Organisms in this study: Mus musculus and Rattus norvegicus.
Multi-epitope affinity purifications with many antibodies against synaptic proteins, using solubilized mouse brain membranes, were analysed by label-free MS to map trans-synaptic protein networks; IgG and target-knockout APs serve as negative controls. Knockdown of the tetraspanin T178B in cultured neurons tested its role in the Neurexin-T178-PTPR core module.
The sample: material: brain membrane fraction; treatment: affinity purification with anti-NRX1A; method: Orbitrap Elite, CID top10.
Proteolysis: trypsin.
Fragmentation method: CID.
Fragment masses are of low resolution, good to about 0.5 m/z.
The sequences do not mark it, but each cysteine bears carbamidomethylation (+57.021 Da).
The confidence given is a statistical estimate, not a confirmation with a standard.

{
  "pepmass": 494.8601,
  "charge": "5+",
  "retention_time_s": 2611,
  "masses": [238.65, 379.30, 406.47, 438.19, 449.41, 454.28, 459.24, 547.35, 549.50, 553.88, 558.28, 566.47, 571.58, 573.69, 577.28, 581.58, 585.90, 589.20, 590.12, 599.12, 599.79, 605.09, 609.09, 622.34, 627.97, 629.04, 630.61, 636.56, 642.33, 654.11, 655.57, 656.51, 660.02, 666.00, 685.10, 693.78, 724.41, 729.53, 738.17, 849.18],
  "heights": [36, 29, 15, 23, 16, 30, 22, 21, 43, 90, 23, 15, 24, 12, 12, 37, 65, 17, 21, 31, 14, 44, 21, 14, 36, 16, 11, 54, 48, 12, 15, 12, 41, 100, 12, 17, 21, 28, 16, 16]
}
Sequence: LQQHNMPHTELGAKPLQAPGFR
P(correct): 99%
Close rivals: none close
Modified residues: none
Share of listed intensity explained: 26%
Backbone bonds with an ion: 8 of 21
Observed mass: 2469.264 Da
Interpreted peaks:
238.65: y4^2
379.30: y3
459.24: y4-NH3
547.35: y5
571.58: y11^2
609.09: b10^2
627.97: y12^2
642.33: b17^3
655.57: y18^3
693.78: b12^2
729.53: b13^2